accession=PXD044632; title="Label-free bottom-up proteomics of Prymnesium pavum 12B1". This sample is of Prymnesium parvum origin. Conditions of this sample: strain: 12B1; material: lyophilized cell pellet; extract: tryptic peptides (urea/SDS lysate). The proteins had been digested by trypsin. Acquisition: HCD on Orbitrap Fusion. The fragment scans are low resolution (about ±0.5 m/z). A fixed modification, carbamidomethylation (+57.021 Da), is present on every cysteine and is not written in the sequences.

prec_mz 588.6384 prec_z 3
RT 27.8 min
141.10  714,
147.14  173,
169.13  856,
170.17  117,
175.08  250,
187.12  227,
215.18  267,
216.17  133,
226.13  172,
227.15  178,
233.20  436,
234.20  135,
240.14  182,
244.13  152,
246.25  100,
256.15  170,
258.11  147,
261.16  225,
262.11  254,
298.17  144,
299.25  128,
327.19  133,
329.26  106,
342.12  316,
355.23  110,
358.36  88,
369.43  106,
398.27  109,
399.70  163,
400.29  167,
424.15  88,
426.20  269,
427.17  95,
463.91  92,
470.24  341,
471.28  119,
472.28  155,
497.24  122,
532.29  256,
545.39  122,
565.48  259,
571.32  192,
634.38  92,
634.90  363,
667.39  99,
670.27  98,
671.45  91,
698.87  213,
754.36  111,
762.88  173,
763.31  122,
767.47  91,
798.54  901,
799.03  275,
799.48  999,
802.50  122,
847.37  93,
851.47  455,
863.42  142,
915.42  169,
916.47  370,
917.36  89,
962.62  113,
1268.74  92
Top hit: APAEGAPEDKPAVRPMK, 0.95
Modifications: none
Monoisotopic mass: 1762.9036 Da
Mass error: -5.8 ppm
Cleavages seen: 9 of 16
Order taken from the database: A1-P2, P7-D9, A12-M16
Labelled peaks: y7 798.54, b2 169.13, a2 141.10, b5 426.20, b11^2 532.29, y2-17 261.16, y13^2 698.87, b3 240.14, y1 147.14, y14^2 762.88, b6 497.24, a5 398.27, b5 isotope 427.17, y8^2 463.91, y11^2 634.38